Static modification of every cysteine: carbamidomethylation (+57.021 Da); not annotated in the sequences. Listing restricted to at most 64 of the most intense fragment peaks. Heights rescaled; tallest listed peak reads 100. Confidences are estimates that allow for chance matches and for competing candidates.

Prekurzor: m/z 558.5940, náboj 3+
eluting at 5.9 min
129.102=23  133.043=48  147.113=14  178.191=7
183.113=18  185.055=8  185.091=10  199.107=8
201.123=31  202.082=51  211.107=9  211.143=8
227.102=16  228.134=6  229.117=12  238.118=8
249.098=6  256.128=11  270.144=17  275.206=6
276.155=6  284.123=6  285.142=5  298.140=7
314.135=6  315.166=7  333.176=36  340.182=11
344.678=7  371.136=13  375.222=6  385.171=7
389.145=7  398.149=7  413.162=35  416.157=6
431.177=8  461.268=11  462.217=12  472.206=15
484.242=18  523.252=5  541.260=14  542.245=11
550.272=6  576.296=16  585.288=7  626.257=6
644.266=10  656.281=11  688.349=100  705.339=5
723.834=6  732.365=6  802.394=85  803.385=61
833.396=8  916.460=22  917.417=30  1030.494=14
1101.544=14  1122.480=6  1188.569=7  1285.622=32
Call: EVCPSAIDPEDGEKK 99%
Precursor mass error: -0.7 ppm; Bonds covered: 12 of 14; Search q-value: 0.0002; Residues the ladder does not order: E1-V2, G12-E13
Peak labels:
129.102=23[y1-H2O]  133.043=48[immonium C(cam)]  147.113=14[y1]  178.191=7[none]
183.113=18[none]  185.055=8[none]  185.091=10[none]  199.107=8[none]
201.123=31[a2]  202.082=51[none]  211.107=9[b2-H2O]  211.143=8[none]
227.102=16[none]  228.134=6[none]  229.117=12[b2]  238.118=8[int. PSA-H2O]
249.098=6[none]  256.128=11[int. PSA]  270.144=17[none]  275.206=6[y2]
276.155=6[none]  284.123=6[none]  285.142=5[none]  298.140=7[none]
314.135=6[none]  315.166=7[int. GEK]  333.176=36[none]  340.182=11[none]
344.678=7[none]  371.136=13[b3-H2O]  375.222=6[none]  385.171=7[none]
389.145=7[b3]  398.149=7[none]  413.162=35[none]  416.157=6[int. CPSA]
431.177=8[none]  461.268=11[y4]  462.217=12[none]  472.206=15[none]
484.242=18[int. PSAID]  523.252=5[none]  541.260=14[none]  542.245=11[none]
550.272=6[none]  576.296=16[y5]  585.288=7[none]  626.257=6[b6-H2O]
644.266=10[b6]  656.281=11[int. PEDGEK]  688.349=100[none]  705.339=5[y6]
723.834=6[none]  732.365=6[none]  802.394=85[y7]  803.385=61[none]
833.396=8[none]  916.460=22[none]  917.417=30[y8]  1030.494=14[y9]
1101.544=14[y10]  1122.480=6[none]  1188.569=7[y11]  1285.622=32[y12]

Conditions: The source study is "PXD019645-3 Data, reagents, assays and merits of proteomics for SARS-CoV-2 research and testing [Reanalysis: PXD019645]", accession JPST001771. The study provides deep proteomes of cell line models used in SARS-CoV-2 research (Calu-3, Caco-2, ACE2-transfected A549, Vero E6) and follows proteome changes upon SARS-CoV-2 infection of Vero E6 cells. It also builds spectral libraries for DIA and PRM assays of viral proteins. Proteolytic enzyme: trypsin. MS/MS acquired on Orbitrap Fusion Lumos.